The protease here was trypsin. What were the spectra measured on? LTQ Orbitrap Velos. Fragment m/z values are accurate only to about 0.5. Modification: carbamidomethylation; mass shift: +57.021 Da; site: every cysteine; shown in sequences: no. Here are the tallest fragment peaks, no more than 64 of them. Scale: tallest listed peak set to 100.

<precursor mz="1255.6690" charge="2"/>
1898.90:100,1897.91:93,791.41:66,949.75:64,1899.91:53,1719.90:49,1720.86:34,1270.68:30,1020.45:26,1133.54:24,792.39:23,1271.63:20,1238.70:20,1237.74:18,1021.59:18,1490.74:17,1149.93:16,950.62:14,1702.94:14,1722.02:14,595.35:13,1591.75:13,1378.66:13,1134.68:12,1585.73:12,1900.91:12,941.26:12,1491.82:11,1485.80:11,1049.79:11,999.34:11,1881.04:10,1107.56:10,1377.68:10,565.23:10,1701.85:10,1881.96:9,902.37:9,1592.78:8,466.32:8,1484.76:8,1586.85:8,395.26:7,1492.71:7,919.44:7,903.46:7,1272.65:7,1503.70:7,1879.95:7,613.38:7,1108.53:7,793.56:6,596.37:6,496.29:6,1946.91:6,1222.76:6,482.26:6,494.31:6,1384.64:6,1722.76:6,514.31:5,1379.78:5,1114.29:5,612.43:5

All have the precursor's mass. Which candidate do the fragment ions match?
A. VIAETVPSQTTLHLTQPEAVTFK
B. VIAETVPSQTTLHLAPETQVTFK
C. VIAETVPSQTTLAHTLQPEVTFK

A
Looking at matched b and y ions, we get 23 for A, 18 for B and 14 for C.

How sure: near certain
Fragment ions:
mz,ion
494.31,y4
496.29,b5-H2O
514.31,b5
565.23,y5
595.35,b6-H2O
596.37,b6-H2O+i
613.38,b6
791.41,y7
792.39,y7+i
902.37,y8-NH3
919.44,y8
949.75,y17(2+)
1020.45,y9
1021.59,y9+i
1049.79,y19(2+) or b20-H2O(2+)
1114.29,y20(2+)
1133.54,y10
1134.68,y10+i
1270.68,y11
1271.63,y11+i
1377.68,b13
1484.76,y13
1490.74,b14
1491.82,b14+i
1585.73,y14
1586.85,y14+i
1591.75,b15
1592.78,b15+i
1701.85,b16-H2O
1719.90,b16
1720.86,b16+i
1879.95,y17-H2O
1897.91,y17
1898.90,y17+i